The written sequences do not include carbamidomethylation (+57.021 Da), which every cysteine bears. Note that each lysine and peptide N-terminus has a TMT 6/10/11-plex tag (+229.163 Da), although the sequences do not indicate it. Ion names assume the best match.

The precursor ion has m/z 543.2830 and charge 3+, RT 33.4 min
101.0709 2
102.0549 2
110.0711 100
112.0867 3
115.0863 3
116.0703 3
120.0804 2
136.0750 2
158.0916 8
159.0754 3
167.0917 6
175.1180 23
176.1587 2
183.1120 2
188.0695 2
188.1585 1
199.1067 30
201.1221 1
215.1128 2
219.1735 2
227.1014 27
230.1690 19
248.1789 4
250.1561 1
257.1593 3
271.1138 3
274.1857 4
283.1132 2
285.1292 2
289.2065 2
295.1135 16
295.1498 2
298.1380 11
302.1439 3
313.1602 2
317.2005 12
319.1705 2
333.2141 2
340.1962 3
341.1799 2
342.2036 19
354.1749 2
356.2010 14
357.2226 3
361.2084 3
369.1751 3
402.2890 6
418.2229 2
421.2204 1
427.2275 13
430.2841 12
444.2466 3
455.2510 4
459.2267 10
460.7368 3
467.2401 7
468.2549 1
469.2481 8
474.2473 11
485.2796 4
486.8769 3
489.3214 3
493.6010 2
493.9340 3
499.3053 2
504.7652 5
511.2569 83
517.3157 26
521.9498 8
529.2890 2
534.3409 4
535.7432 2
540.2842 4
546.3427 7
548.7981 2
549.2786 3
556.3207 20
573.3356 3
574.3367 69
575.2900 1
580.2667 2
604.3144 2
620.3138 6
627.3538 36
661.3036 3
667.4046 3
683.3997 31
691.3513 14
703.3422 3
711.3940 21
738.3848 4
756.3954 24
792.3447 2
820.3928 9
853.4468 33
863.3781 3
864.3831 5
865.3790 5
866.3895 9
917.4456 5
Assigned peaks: 175.1180 -> y1 +R; 274.1857 -> y2 +V; 421.2204 -> y3 +M[+15.9949]; 549.2786 -> y4 +Q; 620.3138 -> y5 +A; 691.3513 -> y6 +A; 820.3928 -> y7 +E; 917.4456 -> y8 +P; 459.2267 -> y8++; 317.2005 -> b1 +S; 430.2841 -> b2 +L; 517.3157 -> b3 +S; 574.3367 -> b4 +G; 711.3940 -> b5 +H; 356.2010 -> b5++; 469.2481 -> b7++ +PE; 504.7652 -> b8++ +A; 540.2842 -> b9++ +A; 604.3144 -> b10++ +Q; 158.0916 -> y1-NH3; 257.1593 -> y2-NH3; 357.2226 -> y3-CH4SO; 485.2796 -> y4-CH4SO; 627.3538 -> y6-CH4SO; 756.3954 -> y7-CH4SO; 853.4468 -> y8-CH4SO; 427.2275 -> y8-CH4SO++; 499.3053 -> b3-H2O; 556.3207 -> b4-H2O; 289.2065 -> a1; 402.2890 -> a2; 489.3214 -> a3; 546.3427 -> a4; 683.3997 -> a5; 521.9498 -> precursor-CH4SO+++; 183.1120 -> internal LS-H2O; 199.1067 -> internal PE-CO; 201.1221 -> internal LS; 227.1014 -> internal PE; 298.1380 -> internal PEA; 369.1751 -> internal PEAA; 101.0709 -> immonium Q; 102.0549 -> immonium E; 110.0711 -> immonium H; 112.0867 -> immonium R-NH3; 230.1690 -> tag ion
Peptide: SLSGHPEAAQM[+15.9949]VR, 99%
Molecular formula: C65[13C]4H115N20[15N]O22S
Theoretical neutral mass: 1626.8351 Da
Precursor error: -4.9 ppm
Backbone bonds with an ion: 12 of 12
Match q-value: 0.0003
Protein match: Cytoskeleton-associated protein 5 (Ckap5, A2AGT5)
Neutral mass: 1626.827 Da

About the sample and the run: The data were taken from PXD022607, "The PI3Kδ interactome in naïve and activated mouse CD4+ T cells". Taxonomy: Mus musculus. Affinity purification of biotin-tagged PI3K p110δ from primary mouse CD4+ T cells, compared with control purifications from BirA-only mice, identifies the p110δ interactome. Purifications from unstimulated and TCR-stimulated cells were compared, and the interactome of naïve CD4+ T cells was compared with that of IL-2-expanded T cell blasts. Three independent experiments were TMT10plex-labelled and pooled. Experimental condition: material: CD4+ T cell blasts; extract: streptavidin affinity purification; mixed: p110δ-AviTag vs control pull-down, unstimulated vs TCR-stimulated. enzyme=trypsin. The peptide ions were fragmented by HCD; the mass spectrometer was Q Exactive Plus.